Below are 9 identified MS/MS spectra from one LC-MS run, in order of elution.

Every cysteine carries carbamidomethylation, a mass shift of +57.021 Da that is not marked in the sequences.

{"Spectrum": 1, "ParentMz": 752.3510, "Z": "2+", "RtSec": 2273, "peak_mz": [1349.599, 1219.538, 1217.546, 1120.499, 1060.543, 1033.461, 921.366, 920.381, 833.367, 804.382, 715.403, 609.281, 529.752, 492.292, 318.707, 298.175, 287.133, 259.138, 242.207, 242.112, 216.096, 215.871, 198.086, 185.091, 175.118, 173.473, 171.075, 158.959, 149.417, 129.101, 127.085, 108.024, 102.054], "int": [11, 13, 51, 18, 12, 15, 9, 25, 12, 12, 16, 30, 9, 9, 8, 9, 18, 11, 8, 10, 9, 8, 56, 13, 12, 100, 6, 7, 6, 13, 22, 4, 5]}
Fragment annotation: 833.367 -> y9, 920.381 -> y10 +S, 1033.461 -> y11 +I, 1120.499 -> y12 +S, 1217.546 -> y13 +P, 609.281 -> y13(2+), 216.096 -> b3 +GSA, 287.133 -> b4 +A, 129.101 -> y1-H2O, 198.086 -> b3-H2O, 259.138 -> a4, 185.091 -> int(PS), 298.175 -> int(PSI), 102.054 -> immonium E
First choice: GSAAPSISEDGAADAGK, probability 0.90
PTMs: none; Elemental formula: C60H98N18O27; Matched intensity: 50%; Cleavages seen: 6 of 16; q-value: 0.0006; Organism: Labeo rohita

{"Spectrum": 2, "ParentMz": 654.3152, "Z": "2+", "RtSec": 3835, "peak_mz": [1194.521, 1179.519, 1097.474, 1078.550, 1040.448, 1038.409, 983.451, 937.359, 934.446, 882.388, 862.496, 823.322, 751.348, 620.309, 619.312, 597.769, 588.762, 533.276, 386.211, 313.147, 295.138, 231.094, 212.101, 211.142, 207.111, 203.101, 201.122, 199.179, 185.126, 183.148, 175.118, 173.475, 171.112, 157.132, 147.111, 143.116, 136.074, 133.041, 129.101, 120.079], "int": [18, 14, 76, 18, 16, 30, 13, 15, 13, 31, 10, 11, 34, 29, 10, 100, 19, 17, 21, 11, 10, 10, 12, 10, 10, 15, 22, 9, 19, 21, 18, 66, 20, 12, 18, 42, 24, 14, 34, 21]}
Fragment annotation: 175.118 -> y1 +R, 386.211 -> y3 +PN, 533.276 -> y4 +F, 620.309 -> y5 +S, 751.348 -> y6 +M, 882.388 -> y7 +M, 1040.448 -> y9 +GT, 1097.474 -> y10 +G, 1194.521 -> y11 +P, 597.769 -> y11(2+), 211.142 -> b2 +LP, 588.762 -> y11-H2O(2+), 183.148 -> a2, 212.101 -> int(PN), 313.147 -> int(PGGT), 120.079 -> immonium F
First choice: LPGGTMMSFPNR, probability 0.99
PTMs: none; Elemental formula: C56H90N16O16S2; Matched intensity: 50%; Cleavages seen: 9 of 11; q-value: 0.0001

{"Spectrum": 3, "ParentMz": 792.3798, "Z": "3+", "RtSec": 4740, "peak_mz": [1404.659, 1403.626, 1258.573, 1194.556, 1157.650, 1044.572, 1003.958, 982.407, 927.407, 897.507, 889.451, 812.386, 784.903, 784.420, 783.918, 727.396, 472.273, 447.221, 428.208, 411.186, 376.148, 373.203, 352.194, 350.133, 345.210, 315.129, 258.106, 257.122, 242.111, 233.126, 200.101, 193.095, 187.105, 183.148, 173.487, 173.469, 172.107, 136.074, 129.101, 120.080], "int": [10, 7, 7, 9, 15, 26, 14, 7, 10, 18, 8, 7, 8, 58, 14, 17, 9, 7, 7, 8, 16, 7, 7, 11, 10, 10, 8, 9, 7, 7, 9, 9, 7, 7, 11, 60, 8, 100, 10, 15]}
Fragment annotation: 812.386 -> y6, 927.407 -> y7 +D, 1403.626 -> y11, 200.101 -> b2 +QA, 257.122 -> b3 +G, 129.101 -> y1-H2O, 352.194 -> b4-H2O, 172.107 -> a2, 376.148 -> int(PYD), 120.080 -> immonium F, 136.074 -> immonium Y
First choice: QAGLPYDVQFTDIDYMENKK, probability 0.90
PTMs: none; Elemental formula: C106H159N25O35S; Matched intensity: 33%; Cleavages seen: 5 of 19; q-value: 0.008; Organism: Labeo rohita

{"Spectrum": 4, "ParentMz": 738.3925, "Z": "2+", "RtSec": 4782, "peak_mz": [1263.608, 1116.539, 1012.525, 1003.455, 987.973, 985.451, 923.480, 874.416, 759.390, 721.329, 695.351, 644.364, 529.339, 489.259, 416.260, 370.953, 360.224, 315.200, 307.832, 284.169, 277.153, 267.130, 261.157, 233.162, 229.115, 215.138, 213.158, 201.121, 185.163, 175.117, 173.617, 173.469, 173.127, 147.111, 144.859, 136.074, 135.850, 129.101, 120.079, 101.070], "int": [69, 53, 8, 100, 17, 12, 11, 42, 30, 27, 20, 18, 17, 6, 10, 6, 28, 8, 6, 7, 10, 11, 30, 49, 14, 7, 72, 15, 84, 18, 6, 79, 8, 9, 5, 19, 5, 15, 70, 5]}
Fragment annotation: 175.117 -> y1 +R, 416.260 -> y4 +AAV, 529.339 -> y5 +I, 644.364 -> y6 +D, 759.390 -> y7 +D, 874.416 -> y8 +D, 1003.455 -> y9 +E, 1116.539 -> y10 +L, 1263.608 -> y11 +F, 213.158 -> b2 +VI, 360.224 -> b3 +F, 985.451 -> y9-H2O, 185.163 -> a2, 201.121 -> int(DI-CO), 229.115 -> int(DI), 233.162 -> int(IF-CO), 261.157 -> int(IF), 120.079 -> immonium F
First choice: VIFLEDDDIAAVR, probability 0.99
PTMs: none; Elemental formula: C66H106N16O22; Matched intensity: 71%; Cleavages seen: 9 of 12; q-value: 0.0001; Organism: Labeo rohita

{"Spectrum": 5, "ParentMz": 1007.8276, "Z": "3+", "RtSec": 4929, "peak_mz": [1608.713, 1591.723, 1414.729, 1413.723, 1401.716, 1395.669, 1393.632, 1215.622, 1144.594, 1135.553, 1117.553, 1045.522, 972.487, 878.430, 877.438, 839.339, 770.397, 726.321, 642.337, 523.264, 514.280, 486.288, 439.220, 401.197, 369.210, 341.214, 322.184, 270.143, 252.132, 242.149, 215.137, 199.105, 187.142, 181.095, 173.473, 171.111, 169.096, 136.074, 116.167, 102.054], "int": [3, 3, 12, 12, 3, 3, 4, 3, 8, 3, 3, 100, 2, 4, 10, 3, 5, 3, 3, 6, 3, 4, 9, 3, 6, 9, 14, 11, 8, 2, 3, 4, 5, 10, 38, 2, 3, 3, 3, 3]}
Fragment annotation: 322.184 -> y2 +FR, 877.438 -> y7, 439.220 -> y7(2+), 1045.522 -> y9 +PA, 523.264 -> y9(2+), 1144.594 -> y10 +V, 1215.622 -> y11 +A, 1413.723 -> y13 +PT, 215.137 -> b2 +TL, 401.197 -> b4 +EG, 514.280 -> b5 +I, 642.337 -> b6 +Q, 770.397 -> b7 +Q, 972.487 -> b9 +TT, 1135.553 -> b10 +Y, 1393.632 -> b12 +EE, 1608.713 -> b14 +SQ, 1117.553 -> b10-H2O, 187.142 -> a2, 486.288 -> a5, 169.096 -> int(PA), 171.111 -> int(GI), 181.095 -> int(PT-H2O), 199.105 -> int(PT), 242.149 -> int(IQ), 252.132 -> int(PTA-H2O), 270.143 -> int(PTA), 369.210 -> int(PTAV), 102.054 -> immonium E, 136.074 -> immonium Y, 1414.729 -> y13 iso1
First choice: TLEGIQQTTYEESQPTAVPAPTEIDFR, probability 0.99
PTMs: none; Elemental formula: C132H205N33O48; Matched intensity: 80%; Cleavages seen: 14 of 26; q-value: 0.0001; Organism: Labeo rohita

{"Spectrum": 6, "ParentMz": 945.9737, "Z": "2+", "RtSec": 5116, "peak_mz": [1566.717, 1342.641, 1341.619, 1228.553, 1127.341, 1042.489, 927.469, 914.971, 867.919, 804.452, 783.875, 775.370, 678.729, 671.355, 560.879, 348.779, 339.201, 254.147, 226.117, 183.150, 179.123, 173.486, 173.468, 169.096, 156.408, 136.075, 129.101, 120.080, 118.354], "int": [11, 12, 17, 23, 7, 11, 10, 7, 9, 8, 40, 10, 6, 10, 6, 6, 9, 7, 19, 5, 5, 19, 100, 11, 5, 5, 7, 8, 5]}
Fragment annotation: 927.469 -> y9, 1042.489 -> y10 +D, 1228.553 -> y12 +AD, 1341.619 -> y13 +I, 1566.717 -> y15 +PQ, 783.875 -> y15(2+), 867.919 -> y17(2+) +PA, 254.147 -> b3 +GVP, 775.370 -> y15-NH3(2+), 129.101 -> a2, 339.201 -> int(PQI), 120.080 -> immonium F
First choice: GVPAPQIADDGSFLSFGGR, probability 0.90
PTMs: none; Elemental formula: C84H127N23O27; Matched intensity: 40%; Cleavages seen: 7 of 18; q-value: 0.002; Organism: Labeo rohita

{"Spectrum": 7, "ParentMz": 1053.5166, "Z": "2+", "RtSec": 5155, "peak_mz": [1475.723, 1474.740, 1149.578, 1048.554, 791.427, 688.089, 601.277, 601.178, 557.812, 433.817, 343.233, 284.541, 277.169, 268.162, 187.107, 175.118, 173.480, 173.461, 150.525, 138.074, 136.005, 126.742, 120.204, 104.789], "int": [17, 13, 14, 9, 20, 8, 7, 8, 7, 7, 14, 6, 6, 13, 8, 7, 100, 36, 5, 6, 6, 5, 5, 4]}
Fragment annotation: 343.233 -> y3 +PVK, 1048.554 -> y9, 1149.578 -> y10 +T, 1474.740 -> y13 +PDL, 187.107 -> b2 +VS, 268.162 -> b3-H2O
First choice: VSVADCPDLTQEPFGFPVK, probability 0.90
PTMs: only the fixed ones; Elemental formula: C95H144N22O30S; Matched intensity: 21%; Cleavages seen: 5 of 18; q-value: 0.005

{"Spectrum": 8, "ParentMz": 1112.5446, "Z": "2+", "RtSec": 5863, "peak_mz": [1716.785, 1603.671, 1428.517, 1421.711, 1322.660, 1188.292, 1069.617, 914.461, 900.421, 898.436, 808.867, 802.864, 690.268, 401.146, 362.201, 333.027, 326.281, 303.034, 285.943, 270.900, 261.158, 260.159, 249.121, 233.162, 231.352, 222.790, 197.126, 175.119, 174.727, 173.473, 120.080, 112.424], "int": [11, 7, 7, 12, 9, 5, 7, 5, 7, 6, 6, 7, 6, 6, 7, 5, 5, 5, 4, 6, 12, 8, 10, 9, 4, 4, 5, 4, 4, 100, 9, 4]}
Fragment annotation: 260.159 -> y3 +LGA, 1322.660 -> y12, 1421.711 -> y13 +V, 690.268 -> b7, 1716.785 -> b16, 401.146 -> b4-H2O, 900.421 -> b17-H2O(2+), 362.201 -> int(LTF), 120.080 -> immonium F
First choice: MDATAAELVEERDTALTFLGA, probability 0.90
PTMs: none; Elemental formula: C95H154N24O35S; Matched intensity: 24%; Cleavages seen: 5 of 20; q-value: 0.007; Organism: Labeo rohita

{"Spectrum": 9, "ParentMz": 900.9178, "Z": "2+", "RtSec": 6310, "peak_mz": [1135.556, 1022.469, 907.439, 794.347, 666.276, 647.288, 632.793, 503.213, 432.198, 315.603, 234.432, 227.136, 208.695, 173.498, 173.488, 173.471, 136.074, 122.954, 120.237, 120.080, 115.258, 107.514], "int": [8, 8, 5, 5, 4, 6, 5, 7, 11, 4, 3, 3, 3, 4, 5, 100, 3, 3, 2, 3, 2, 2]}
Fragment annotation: 432.198 -> y3 +PCR, 647.288 -> y5 +SQ, 794.347 -> y6 +F, 907.439 -> y7 +L, 1022.469 -> y8 +D, 1135.556 -> y9 +L, 227.136 -> b2 +[+42.0106]-AL, 503.213 -> b4 +EM[+15.9949], 666.276 -> b5 +Y, 120.080 -> immonium F, 136.074 -> immonium Y
First choice: [+42.0106]-ALEM[+15.9949]YLDLFSQPCR, probability 0.99
PTMs: acetylation on the N-terminus and oxidation on M4; Elemental formula: C79H121N19O25S2; Matched intensity: 32%; Cleavages seen: 8 of 13; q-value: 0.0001; Organism: Labeo rohita

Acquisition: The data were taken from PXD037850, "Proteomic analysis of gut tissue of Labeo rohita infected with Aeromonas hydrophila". The sample was obtained from Labeo rohita. Experimental condition: material: intestine tissue; treatment: vehicle (PBS injection); time: 48 hours post infection. enzyme=trypsin. Measured on Orbitrap Fusion (HCD).